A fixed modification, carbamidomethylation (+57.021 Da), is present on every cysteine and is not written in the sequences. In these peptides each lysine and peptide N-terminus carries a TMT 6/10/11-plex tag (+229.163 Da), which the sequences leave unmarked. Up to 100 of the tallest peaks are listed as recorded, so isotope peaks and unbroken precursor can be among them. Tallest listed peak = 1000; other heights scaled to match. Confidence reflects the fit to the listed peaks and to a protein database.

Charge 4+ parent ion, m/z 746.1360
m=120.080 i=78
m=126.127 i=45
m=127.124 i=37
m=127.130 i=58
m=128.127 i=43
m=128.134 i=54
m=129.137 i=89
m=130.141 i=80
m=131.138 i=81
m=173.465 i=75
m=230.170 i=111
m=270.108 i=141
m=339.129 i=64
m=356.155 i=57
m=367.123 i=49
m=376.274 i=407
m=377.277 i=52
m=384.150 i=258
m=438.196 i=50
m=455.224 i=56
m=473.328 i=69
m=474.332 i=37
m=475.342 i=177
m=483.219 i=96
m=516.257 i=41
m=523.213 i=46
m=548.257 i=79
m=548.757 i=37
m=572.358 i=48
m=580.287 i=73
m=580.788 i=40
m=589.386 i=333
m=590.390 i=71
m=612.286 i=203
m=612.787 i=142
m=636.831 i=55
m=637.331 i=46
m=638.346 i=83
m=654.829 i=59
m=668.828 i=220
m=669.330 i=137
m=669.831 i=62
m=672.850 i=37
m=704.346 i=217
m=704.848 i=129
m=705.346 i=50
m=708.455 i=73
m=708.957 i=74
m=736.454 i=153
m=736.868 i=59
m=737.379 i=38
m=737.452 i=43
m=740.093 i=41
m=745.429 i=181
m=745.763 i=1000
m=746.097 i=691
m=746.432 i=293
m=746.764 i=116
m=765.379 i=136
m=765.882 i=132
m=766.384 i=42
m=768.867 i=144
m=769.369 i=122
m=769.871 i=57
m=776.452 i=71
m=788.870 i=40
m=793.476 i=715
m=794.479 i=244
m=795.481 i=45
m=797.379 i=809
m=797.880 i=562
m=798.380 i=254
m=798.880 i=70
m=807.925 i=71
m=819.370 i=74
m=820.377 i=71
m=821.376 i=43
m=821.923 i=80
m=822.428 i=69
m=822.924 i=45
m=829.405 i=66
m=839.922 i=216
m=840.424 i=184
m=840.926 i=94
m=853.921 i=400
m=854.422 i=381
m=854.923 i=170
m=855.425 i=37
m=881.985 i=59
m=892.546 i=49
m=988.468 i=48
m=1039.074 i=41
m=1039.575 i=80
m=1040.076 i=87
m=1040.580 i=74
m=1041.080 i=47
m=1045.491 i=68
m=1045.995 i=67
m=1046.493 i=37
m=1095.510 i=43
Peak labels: 797.379 is b12 2+ | 793.476 is y5 | 797.880 is b12 2+ isotope | 376.274 is y1 | 853.921 is b13 2+ | 854.422 is b13 2+ isotope | 589.386 is y3 | 384.150 is internal-PGDN | 798.380 is b12 2+ 2nd isotope | 794.479 is y5 isotope | 668.828 is b9 2+ | 704.346 is b10 2+ | 612.286 is b8 2+ | 475.342 is y2 | 854.923 is b13 2+ 2nd isotope | 736.454 is y4 | 768.867 is b11 2+ | 612.787 is b8 2+ isotope | 270.108 is internal-PGD | 669.330 is b9 2+ isotope | 704.848 is b10 2+ isotope | 769.369 is b11 2+ isotope | 230.170 is whole tag | 483.219 is internal-PGDNV | 129.137 is reporter | 638.346 is y10 2+ | 131.138 is reporter | 130.141 is reporter | 548.257 is b7 2+ | 120.080 is F immonium | 590.390 is y3 isotope | 776.452 is y5-NH3 | 798.880 is b12 2+ 3rd isotope | 1045.491 is b17 2+ | 1045.995 is b17 2+ isotope | 829.405 is b5 | 669.831 is b9 2+ 2nd isotope | 127.130 is reporter | 769.871 is b11 2+ 2nd isotope | 128.134 is reporter | 377.277 is y1 isotope | 705.346 is b10 2+ 2nd isotope | 892.546 is y6 | 988.468 is b16 2+ | 572.358 is y3-NH3 | 795.481 is y5 2nd isotope | 126.127 is reporter | 737.452 is y4 isotope | 1095.510 is b7 | 128.127 is reporter | 788.870 is b12-NH3 2+ | 1046.493 is b17 2+ 2nd isotope | 548.757 is b7 2+ isotope | 855.425 is b13 2+ 3rd isotope | 127.124 is reporter
Candidates, best first:
1) SVEM[Oxidation]HHEQLAEGLPGDNVGFNVK (prob. 0.99)
Mass error: +1.0 ppm | Bond coverage: 15 of 22 | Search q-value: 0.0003 | Protein: Elongation factor 1-alpha (CTHT_0012210, G0S136) | Observed mass: 2980.515 Da | Residues the ladder does not order: S1-H5, H6-E7, P14-D16

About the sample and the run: Taxon: Thermochaetoides thermophila. Sample conditions: strain: CGMCC 3.17990; material: mycelium; medium: CCM medium; time: 3 days growth; temperature: 30, 50 and 55 °C mixed in one TMT set; fraction: 18. Cleavage enzyme: trypsin. The instrument was Q Exactive Plus, and the fragmentation method was HCD.